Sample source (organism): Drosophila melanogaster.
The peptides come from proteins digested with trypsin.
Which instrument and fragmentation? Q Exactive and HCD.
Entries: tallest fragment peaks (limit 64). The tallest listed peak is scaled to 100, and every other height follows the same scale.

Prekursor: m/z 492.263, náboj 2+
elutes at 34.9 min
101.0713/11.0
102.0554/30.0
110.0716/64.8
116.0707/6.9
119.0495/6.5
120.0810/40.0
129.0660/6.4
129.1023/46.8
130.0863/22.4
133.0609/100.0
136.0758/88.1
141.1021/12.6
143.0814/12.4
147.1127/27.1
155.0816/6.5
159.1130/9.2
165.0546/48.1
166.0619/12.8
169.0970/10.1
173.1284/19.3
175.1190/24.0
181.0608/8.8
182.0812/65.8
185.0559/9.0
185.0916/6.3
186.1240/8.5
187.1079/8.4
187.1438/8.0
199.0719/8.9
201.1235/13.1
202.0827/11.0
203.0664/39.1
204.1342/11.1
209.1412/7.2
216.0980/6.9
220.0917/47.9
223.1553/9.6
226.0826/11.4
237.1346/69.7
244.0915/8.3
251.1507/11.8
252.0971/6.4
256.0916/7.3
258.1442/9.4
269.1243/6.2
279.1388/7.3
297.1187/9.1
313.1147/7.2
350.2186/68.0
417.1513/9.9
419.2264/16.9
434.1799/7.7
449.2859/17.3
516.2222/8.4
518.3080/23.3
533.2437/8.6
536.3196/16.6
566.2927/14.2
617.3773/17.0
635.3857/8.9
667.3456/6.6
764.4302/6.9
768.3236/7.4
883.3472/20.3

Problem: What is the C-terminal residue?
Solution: The residue is asparagine (N).

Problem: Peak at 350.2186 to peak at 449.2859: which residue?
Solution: The gap is 99.0673, which matches valine (V), residue mass 99.0684.

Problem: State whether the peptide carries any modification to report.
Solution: No modifications to list.

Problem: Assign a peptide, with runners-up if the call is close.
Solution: VHIVSVESN (confidence 99%)

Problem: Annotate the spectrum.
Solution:
- y(1), 133.0609
- b(2), 237.1346
- b(3), 350.2186
- immonium H, 110.0716
- y(2), 220.0917
- y(2)-NH3, 203.0664
- immonium E, 102.0554
- b(5)-H2O, 518.3080
- b(4), 449.2859
- b(6)-H2O, 617.3773
- b(5), 536.3196
- y(2)-H2O, 202.0827
- b(6), 635.3857
- a(2), 209.1412
- b(7), 764.4302

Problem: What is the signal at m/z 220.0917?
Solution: m/z 220.0917 is labelled y(2), which refers to the last 2 residues (SN), charge 1+.